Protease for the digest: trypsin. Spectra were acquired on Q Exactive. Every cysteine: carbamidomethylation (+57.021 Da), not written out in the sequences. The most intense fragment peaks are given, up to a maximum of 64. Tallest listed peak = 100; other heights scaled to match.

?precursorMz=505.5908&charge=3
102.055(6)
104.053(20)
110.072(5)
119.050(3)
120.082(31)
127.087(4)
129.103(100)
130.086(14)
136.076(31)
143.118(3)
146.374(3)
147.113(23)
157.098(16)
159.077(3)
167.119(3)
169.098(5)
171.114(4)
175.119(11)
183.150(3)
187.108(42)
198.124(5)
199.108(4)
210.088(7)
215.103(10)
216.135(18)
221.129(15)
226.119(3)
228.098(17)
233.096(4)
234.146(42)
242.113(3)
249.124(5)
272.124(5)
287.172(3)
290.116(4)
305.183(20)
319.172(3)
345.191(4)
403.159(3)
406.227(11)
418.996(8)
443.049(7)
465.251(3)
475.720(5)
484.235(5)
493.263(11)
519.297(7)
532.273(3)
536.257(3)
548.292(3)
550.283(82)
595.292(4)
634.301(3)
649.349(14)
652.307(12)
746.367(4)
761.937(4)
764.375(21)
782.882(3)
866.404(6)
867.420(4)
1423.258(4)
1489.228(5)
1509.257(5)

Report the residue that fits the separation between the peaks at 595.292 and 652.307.
Between the peaks lies a gap of 57.015, matching glycine (G), for which the residue mass is 57.021.

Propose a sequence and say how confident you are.
SKFTMGVDVGSTASK, 0.99

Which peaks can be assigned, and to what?
129.103: y1-H2O
550.283: y6
187.108: int(VD-CO)
234.146: y2
120.082: imm(F)
147.113: y1
764.375: y8
104.053: imm(M)
305.183: y3
216.135: b2
157.098: int(GV)
221.129: int(FT-CO)
130.086: y1-NH3
649.349: y7
652.307: b6
406.227: y4
493.263: y5
215.103: int(VD)
866.404: b8
249.124: int(FT)
198.124: b2-H2O
272.124: int(GVD)
746.367: y8-H2O
345.191: b3-H2O
595.292: b5
199.108: b2-NH3
290.116: int(TMG)
233.096: int(TM)
634.301: b6-H2O
532.273: y6-H2O
159.077: int(AS)
287.172: y3-H2O

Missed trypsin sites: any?
Yes: after K2 (1 in all).

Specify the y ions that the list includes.
y1, y2, y3, y4, y5, y6, y7 and y8.

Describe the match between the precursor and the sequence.
Computed m/z 505.5888, giving +3.9 ppm error.